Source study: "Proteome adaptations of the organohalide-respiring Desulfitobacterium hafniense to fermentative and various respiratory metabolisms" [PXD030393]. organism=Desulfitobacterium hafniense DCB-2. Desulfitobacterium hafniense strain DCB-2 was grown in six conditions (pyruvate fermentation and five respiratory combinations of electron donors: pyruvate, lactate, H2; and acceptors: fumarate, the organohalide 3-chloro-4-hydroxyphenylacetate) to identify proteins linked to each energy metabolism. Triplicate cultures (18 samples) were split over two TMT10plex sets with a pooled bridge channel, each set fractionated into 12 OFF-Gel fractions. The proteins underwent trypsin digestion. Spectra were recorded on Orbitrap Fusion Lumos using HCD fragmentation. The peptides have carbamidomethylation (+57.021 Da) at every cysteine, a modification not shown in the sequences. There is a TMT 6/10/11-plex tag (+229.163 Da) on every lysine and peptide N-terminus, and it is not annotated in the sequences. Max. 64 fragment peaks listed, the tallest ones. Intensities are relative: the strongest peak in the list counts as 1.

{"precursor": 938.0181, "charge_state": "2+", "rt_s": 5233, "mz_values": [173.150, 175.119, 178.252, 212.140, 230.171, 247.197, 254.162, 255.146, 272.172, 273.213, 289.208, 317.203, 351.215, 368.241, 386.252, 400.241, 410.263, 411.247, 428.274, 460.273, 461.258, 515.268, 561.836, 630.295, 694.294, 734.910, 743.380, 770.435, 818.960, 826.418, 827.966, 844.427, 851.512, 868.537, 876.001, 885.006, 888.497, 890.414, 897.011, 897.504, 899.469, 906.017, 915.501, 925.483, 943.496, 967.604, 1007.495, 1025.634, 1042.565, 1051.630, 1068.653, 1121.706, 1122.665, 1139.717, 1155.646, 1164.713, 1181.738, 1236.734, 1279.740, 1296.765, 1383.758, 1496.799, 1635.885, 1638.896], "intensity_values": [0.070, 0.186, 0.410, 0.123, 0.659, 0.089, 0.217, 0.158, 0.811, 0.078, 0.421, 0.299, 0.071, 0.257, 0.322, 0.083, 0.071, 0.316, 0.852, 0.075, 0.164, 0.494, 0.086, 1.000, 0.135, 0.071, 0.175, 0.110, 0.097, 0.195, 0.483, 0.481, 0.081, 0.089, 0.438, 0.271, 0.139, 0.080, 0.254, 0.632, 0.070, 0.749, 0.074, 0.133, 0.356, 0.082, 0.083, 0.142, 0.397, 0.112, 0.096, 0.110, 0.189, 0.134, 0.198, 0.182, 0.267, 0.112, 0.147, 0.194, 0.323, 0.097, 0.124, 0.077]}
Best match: SM[+15.9949]DDLTVVILDRPR
Est. probability: 0.99
Calculated monoisotopic mass: 1874.0134 Da
Precursor error: +4.4 ppm
Backbone bonds with an ion: 9 of 13
From protein: Fructose-1,6-bisphosphatase (Dhaf_4837, B8FZ80)
Precursor neutral mass: 1874.022 Da
Stretches of unproven order: M2-D3, V8-D11
Ions assigned: 630.295 = b4-CH4SO, 428.274 = y3, 272.172 = y2, 906.017 = p-CH4SO++, 230.171 = whole tag, 515.268 = b3-CH4SO, 844.427 = b6-CH4SO, 289.208 = a1, 1042.565 = b8-CH4SO, 943.496 = b7-CH4SO, 1383.758 = b11-CH4SO, 411.247 = y3-NH3, 317.203 = b1, 1181.738 = y10, 254.162 = y2-H2O, 1155.646 = b9-CH4SO, 1296.765 = y11, 175.119 = y1, 1164.713 = y10-NH3, 743.380 = b5-CH4SO, 255.146 = y2-NH3, 1279.740 = y11-NH3, 694.294 = b4, 1051.630 = y9-NH3, 1068.653 = y9, 868.537 = y7, 1007.495 = b7, 400.241 = b2-CH4SO, 967.604 = y8, 851.512 = y7-NH3, 890.414 = b6-H2O, 410.263 = y3-H2O